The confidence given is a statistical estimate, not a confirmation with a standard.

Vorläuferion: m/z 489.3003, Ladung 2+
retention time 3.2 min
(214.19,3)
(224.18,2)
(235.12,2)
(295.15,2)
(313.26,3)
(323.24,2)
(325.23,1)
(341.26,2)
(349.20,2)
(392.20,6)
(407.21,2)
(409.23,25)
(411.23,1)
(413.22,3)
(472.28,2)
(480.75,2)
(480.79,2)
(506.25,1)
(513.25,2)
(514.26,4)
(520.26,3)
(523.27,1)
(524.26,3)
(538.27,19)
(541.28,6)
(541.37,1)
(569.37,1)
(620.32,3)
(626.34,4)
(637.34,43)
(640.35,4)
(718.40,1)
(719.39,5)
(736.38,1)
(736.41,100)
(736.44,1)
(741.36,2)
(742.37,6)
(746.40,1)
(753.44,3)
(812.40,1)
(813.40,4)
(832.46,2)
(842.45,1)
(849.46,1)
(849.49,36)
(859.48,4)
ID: KIVVEPHR [99%]
Elemental formula: C44H76N14O11
Theoretical neutral mass: 976.5818 Da
Precursor mass error: +4.3 ppm
Intensity explained: 80%
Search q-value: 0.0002
Annotation: 736.41 (y_6+), 637.34 (y_5+), 849.49 (y_7+), 409.23 (y_3+), 538.27 (y_4+), 392.20 (y_3-NH3+), 719.39 (y_6-NH3+), 620.32 (y_5-NH3+), 313.26 (a_3+), 520.26 (y_4-H2O+), 214.19 (a_2+), 295.15 (y_2-NH3+), 832.46 (y_7-NH3+), 341.26 (b_3+), 480.79 (parent-NH3++), 235.12 (PH internal), 224.18 (b_2-H2O+), 323.24 (b_3-H2O+), 541.37 (a_5+), 718.40 (y_6-H2O+), 569.37 (b_5+)

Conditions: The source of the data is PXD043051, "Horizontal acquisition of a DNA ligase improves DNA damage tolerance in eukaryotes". Sample organism: Adineta vaga. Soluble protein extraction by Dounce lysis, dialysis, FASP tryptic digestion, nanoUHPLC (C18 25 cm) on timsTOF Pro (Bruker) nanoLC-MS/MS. Recorded for this sample: material: whole animal soluble protein extract. Peptides were produced with trypsin as the protease. Measurements were performed with timsTOF Pro as the instrument.